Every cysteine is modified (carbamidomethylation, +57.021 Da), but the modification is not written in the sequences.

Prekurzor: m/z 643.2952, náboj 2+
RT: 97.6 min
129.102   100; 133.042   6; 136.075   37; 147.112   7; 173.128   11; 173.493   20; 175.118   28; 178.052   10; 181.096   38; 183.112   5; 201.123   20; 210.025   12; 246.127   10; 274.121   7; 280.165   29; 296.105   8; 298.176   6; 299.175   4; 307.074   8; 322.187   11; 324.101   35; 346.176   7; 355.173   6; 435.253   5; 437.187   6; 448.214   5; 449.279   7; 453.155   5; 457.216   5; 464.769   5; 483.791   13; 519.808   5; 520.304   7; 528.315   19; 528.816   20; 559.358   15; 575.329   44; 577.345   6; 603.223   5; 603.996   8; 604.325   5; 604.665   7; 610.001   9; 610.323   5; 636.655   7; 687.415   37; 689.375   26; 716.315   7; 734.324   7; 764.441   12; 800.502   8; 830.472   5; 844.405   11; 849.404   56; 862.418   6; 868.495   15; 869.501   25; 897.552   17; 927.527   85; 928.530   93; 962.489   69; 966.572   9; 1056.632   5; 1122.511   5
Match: YCLCNPGVFR (0.99)
Modifications: only the fixed ones
Formula: C56H84N16O15S2
Mass error: +1.2 ppm
Bond coverage: 7 of 9
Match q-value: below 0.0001
Taxon: Mus musculus
Peak assignments:
129.102   100 = n/a; 133.042   6 = immonium C(cam); 136.075   37 = immonium Y; 147.112   7 = n/a; 173.128   11 = n/a; 173.493   20 = n/a; 175.118   28 = y1; 178.052   10 = n/a; 181.096   38 = n/a; 183.112   5 = n/a; 201.123   20 = n/a; 210.025   12 = n/a; 246.127   10 = n/a; 274.121   7 = n/a; 280.165   29 = n/a; 296.105   8 = a2; 298.176   6 = n/a; 299.175   4 = n/a; 307.074   8 = n/a; 322.187   11 = y2; 324.101   35 = b2; 346.176   7 = n/a; 355.173   6 = n/a; 435.253   5 = n/a; 437.187   6 = b3; 448.214   5 = n/a; 449.279   7 = n/a; 453.155   5 = n/a; 457.216   5 = n/a; 464.769   5 = n/a; 483.791   13 = n/a; 519.808   5 = n/a; 520.304   7 = n/a; 528.315   19 = n/a; 528.816   20 = n/a; 559.358   15 = n/a; 575.329   44 = y5; 577.345   6 = n/a; 603.223   5 = n/a; 603.996   8 = n/a; 604.325   5 = n/a; 604.665   7 = n/a; 610.001   9 = n/a; 610.323   5 = n/a; 636.655   7 = n/a; 687.415   37 = n/a; 689.375   26 = y6; 716.315   7 = n/a; 734.324   7 = n/a; 764.441   12 = n/a; 800.502   8 = n/a; 830.472   5 = n/a; 844.405   11 = n/a; 849.404   56 = y7; 862.418   6 = n/a; 868.495   15 = n/a; 869.501   25 = n/a; 897.552   17 = n/a; 927.527   85 = n/a; 928.530   93 = n/a; 962.489   69 = y8; 966.572   9 = n/a; 1056.632   5 = n/a; 1122.511   5 = y9

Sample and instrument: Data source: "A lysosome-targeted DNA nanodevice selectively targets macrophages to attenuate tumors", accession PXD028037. The sample material stems from Mus musculus. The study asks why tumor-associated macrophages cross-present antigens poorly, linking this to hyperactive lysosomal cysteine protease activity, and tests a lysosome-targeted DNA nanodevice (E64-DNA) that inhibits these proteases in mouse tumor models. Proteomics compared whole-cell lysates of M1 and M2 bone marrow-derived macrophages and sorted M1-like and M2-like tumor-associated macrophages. The digestion used trypsin. The instrument was Orbitrap Fusion Lumos, and the fragmentation method was HCD.